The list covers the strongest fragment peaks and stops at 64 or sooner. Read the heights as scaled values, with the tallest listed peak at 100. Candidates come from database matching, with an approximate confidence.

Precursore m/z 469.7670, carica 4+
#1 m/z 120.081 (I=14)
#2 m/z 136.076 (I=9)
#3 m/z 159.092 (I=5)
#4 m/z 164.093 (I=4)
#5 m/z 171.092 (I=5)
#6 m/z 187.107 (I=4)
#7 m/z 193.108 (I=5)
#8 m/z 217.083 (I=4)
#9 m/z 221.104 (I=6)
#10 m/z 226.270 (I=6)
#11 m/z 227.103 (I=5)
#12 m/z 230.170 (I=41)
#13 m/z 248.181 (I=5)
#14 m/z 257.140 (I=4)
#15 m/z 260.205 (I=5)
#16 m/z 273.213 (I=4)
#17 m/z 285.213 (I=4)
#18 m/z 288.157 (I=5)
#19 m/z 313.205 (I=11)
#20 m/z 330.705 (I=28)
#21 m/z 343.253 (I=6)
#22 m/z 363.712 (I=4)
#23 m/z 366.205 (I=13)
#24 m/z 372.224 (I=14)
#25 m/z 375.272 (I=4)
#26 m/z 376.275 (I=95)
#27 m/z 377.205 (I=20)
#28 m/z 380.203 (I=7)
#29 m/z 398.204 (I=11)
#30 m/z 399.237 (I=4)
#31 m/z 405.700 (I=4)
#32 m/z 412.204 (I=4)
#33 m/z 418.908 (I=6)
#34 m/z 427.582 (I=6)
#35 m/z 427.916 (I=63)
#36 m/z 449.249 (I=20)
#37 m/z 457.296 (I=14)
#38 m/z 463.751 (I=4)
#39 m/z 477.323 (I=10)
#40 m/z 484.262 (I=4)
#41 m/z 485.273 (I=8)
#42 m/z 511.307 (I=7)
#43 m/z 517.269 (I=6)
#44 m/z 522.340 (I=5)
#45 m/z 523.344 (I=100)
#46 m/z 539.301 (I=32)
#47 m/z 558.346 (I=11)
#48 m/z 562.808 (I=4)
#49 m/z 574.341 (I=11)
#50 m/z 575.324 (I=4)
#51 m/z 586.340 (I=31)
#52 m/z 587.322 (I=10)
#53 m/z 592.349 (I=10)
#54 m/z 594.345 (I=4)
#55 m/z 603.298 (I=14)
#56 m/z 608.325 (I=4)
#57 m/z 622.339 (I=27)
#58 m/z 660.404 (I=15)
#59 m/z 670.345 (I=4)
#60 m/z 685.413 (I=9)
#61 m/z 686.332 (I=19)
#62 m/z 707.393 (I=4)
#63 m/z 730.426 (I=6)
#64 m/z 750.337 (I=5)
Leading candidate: (tmt)-INEVQTDVGVDTK(tmt)
P(correct): 99%
Other candidates: none
Theoretical neutral mass: 1875.0355 Da; Explained intensity: 31%; Backbone bonds with an ion: 7 of 12; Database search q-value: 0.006; Source protein: Twinfilin-1 (TWF1, Q12792); Protein positions: 159-171; Protein's organism: Homo sapiens
Assignments: [(376.275, "y1"), (477.323, "y2"), (592.349, "y3"), (343.253, "b1"), (457.296, "b2"), (586.340, "b3"), (685.413, "b4"), (574.341, "y3-18"), (575.324, "y3-17"), (730.426, "y5-18"), (587.322, "y9-18(2+)"), (558.346, "a3"), (230.170, "cleaved tag")]

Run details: Sample origin: Homo sapiens. Conditions of this sample: strain: SaOS-2; material: osteosarcoma cells; tmt mix: MST4 overexpression and empty vector control, three replicates each. Proteins were proteolysed with trypsin. Measured on Orbitrap Fusion (HCD).